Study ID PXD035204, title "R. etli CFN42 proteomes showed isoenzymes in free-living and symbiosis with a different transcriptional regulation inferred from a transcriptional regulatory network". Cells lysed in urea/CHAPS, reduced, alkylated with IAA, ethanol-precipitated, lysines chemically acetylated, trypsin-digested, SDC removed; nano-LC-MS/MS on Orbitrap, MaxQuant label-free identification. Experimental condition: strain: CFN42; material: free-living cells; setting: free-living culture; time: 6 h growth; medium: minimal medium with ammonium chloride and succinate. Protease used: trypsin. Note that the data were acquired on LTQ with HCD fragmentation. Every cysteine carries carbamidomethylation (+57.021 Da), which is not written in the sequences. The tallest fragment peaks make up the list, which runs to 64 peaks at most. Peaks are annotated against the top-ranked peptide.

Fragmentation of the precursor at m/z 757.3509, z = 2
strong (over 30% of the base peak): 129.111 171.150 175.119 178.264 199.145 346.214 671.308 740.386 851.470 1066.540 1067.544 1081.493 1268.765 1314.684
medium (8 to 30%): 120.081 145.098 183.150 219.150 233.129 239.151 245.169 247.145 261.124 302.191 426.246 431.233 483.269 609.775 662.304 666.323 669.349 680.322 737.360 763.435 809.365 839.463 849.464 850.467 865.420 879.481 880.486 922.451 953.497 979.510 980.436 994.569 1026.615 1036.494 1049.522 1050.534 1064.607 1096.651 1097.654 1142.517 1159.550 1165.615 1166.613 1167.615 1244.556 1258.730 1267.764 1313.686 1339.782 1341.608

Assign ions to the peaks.
175.119 [y1], 666.323 [y5], 737.360 [y6], 865.420 [y7], 980.436 [y8], 1081.493 [y9], 1244.556 [y10], 1341.608 [y11], 671.308 [y11 2+], 662.304 [y11-H2O 2+], 145.098 [a2], 120.081 [immonium F]

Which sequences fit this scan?
TAPYTDQAQTFDR (prob. 0.99)

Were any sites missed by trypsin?
Missed cleavages: none.

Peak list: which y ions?
y1, y5, y6, y7, y8, y9, y10 and y11.

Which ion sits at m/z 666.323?
Ion y5 is the peak at m/z 666.323: the last 5 residues (QTFDR), charge 1+.

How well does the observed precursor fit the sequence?
We calculate m/z 757.3495, so the error is +1.8 ppm.